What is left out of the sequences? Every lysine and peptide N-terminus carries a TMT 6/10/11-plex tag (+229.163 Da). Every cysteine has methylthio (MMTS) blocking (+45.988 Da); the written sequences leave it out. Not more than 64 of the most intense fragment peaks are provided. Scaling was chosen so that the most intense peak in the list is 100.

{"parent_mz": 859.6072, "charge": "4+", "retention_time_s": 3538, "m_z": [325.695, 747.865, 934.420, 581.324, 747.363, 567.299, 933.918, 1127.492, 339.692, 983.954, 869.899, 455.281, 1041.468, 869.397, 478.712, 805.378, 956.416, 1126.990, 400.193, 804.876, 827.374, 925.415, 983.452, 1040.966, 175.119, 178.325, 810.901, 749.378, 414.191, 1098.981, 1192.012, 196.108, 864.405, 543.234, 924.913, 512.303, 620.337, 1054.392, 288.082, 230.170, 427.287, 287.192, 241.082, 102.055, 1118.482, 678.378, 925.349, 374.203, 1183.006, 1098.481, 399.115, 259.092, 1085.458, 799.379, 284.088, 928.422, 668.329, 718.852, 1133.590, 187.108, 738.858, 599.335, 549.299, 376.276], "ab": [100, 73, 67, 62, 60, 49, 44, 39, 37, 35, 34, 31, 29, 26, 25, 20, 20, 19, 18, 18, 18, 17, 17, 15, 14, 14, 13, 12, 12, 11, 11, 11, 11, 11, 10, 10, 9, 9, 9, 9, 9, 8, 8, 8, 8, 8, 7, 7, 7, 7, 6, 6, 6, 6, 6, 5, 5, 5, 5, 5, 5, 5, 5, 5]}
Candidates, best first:
  GPAGS(+79.97)PCEEGDDVEEDGTSDLRDEASSVTR - almost certain
Modifications: phosphorylation on S5; Formula: C129[13C]4H213N37[15N]O62PS2; Theoretical neutral mass: 3434.3966 Da; Precursor mass error: +0.9 ppm; Cleavages seen: 21 of 29; Organism: Mus musculus; Residues the ladder does not order: P2-A3, S5-C7, S19-D20, L21-R22, S26-T29
Identified fragments:
y1+: 175.119
y5+: 549.299
y6+: 620.337
y7+: 749.378
y8+: 864.405
y10+: 1133.590
y10++: 567.299
y12++: 668.329
y13++: 718.852
y14++: 747.363
y15++: 804.876
y16++: 869.397
y17++: 933.918
y18++: 983.452
y19++: 1040.966
y20++: 1098.481
y21++: 1126.990
b1+: 287.192
b3+: 455.281
b4+: 512.303
b7+: 925.349
b8+: 1054.392
y17-H2O++: 924.913
y21-NH3++: 1118.482
y22-NH3++: 1183.006
b5-H3PO4+: 581.324
b6-H3PO4+: 678.378
b7-H3PO4+: 827.374
b8-H3PO4+: 956.416
b9-H3PO4+: 1085.458
a3+: 427.287
internal SV: 187.108
internal EE-H2O: 241.082
internal EE: 259.092
internal GDD: 288.082
imm. E: 102.055
cleaved tag: 230.170
y14++ 13C: 747.865
y15++ 13C: 805.378
y16++ 13C: 869.899
y17-H2O++ 13C: 925.415
y17++ 13C: 934.420
y18++ 13C: 983.954
y19++ 13C: 1041.468
y20++ 13C: 1098.981
y21++ 13C: 1127.492

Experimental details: The biological source of the sample is Mus musculus. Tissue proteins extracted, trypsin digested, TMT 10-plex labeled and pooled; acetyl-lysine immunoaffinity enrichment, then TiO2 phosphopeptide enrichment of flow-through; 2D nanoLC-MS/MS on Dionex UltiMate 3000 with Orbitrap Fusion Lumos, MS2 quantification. Sample details: strain: C57BL/6J; material: quadriceps muscle; extract: TiO2 phosphopeptide enrichment (acetyl-lysine flow-through); sex: male; mixed groups: young, aged, aged + Corylin, pooled reference. Protease used: trypsin. The measurements were made on Orbitrap Fusion Lumos.